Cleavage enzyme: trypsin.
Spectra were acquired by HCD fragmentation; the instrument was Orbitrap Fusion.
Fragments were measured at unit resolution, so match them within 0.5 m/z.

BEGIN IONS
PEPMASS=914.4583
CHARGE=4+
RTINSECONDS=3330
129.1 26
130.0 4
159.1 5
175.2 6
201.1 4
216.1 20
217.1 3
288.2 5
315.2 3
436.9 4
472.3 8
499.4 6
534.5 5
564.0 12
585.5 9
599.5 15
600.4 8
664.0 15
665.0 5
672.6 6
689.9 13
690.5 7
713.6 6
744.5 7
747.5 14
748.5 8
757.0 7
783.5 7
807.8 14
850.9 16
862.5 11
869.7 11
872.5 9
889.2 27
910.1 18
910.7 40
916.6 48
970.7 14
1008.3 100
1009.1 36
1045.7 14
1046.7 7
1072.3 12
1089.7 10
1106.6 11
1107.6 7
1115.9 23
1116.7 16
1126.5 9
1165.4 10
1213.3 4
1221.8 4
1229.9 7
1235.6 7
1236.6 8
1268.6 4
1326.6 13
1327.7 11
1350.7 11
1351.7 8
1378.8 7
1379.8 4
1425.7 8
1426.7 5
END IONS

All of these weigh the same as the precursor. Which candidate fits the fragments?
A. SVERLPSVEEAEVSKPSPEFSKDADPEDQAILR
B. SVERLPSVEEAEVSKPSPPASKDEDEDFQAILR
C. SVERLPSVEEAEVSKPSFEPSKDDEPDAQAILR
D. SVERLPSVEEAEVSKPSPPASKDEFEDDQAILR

The answer is SVERLPSVEEAEVSKPSPPASKDEDEDFQAILR, option B. In terms of matched b and y ions, the counts are 23 for A, 33 for B, 23 for C and 30 for D.

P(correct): 0.99
Assignments: y_18++ at 1008.3, b_25+++ at 889.2, y_20++ at 1115.9, prec-H2O++++ at 910.1, b_11++ at 599.5, b_12++ at 664.0, b_23+++ at 807.8, y_6 at 747.5, b_20++ at 1045.7, b_12 at 1326.6, b_10++ at 564.0, y_19++ at 1072.3, y_9 at 1106.6, y_11 at 1350.7, y_7 at 862.5, b_16++ at 869.7, b_12 13C at 1327.7, y_21++ at 1165.4, b_10 at 1126.5, b_5 at 585.5, y_5 at 600.4, b_4 or y_4 at 472.3, y_6 13C at 748.5, b_13 at 1425.7, y_11 13C at 1351.7, b_14++ at 757.0, y_13++ at 783.5, y_22++ at 1229.9, y_10 at 1235.6, y_9 13C at 1107.6, b_9++ at 499.4, y_1 at 175.2, b_13++ at 713.6, a_2 at 159.1, y_2 at 288.2, b_13 13C at 1426.7, y_3++ at 201.1